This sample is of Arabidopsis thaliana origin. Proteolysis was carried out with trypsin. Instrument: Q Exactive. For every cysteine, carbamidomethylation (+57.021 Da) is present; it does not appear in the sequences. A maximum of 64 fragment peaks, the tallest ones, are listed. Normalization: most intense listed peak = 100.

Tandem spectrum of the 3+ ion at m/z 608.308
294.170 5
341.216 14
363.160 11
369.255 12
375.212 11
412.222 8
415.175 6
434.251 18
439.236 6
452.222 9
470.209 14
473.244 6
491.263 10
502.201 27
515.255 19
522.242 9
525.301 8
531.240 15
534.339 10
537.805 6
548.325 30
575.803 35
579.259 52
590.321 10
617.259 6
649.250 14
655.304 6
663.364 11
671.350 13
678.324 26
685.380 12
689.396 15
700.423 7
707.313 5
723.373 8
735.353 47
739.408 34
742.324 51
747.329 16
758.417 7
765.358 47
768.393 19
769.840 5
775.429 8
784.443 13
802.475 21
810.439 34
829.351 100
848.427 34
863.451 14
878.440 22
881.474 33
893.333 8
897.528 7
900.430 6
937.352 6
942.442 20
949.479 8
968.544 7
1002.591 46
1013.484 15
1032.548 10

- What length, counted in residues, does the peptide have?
  Peptide length = 17 residues.

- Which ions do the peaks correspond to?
  y4 = 522.242, y5 = 579.259, y6 = 742.324, y7 = 829.351, y7^2 = 415.175, y8 = 942.442, y9 = 1013.484, b3 = 341.216, b7 = 739.408, b8 = 810.439, b9 = 881.474, y6-CH4SO = 678.324, y7-CH4SO = 765.358, y8-CH4SO = 878.440, y9-CH4SO = 949.479, b9-H2O = 863.451, internal PTAAA = 412.222

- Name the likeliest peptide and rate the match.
  IINEPTAAALSYGM[+15.9949]NNK (confidence 0.99)

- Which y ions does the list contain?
  y4, y5, y6, y7, y8 and y9.

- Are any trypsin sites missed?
  Count: 0.

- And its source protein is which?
  Heat shock 70 kDa protein 9, mitochondrial (HSP70-9, Q8GUM2), residues 218 to 234; the same sequence is also encoded elsewhere (other genes: 1).